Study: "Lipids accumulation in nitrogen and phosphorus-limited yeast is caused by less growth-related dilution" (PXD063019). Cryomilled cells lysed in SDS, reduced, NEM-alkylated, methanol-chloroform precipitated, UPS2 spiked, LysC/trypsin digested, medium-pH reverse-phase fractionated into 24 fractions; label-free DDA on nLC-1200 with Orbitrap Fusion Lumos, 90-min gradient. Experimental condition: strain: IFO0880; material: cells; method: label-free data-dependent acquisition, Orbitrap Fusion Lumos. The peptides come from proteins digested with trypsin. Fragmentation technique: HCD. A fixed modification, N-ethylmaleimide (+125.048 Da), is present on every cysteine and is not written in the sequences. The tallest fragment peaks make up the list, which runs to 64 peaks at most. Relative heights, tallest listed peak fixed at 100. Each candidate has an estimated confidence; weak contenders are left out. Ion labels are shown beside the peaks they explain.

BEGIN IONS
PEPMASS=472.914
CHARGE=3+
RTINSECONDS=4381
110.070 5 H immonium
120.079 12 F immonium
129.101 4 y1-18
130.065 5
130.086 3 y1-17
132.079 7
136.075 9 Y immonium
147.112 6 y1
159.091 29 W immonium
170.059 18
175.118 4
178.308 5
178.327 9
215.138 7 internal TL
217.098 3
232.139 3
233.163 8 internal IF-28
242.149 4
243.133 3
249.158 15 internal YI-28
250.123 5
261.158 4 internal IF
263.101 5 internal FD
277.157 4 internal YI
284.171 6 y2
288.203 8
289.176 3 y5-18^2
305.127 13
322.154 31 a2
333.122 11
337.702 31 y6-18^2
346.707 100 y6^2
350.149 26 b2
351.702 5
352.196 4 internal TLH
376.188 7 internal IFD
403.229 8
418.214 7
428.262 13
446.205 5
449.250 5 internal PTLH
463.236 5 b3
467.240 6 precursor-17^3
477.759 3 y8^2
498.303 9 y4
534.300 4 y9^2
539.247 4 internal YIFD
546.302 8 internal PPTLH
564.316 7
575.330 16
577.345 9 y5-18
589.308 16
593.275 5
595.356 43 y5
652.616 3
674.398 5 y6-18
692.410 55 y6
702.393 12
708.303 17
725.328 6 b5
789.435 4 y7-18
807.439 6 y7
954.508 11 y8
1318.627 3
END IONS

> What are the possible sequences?
WYIFDPPTLHK, 99%

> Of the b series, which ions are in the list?
b2, b3 and b5.

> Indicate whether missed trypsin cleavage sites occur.
The peptide contains none.

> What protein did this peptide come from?
C-8 sterol isomerase (RHTO0S_07e01024g, A0A061B4J6, Rhodotorula toruloides), residues 55 to 65; it is shared, with other genes numbering 2.

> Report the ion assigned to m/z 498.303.
Assignment for m/z 498.303: y4, i.e. the last 4 residues (TLHK), charge 1+.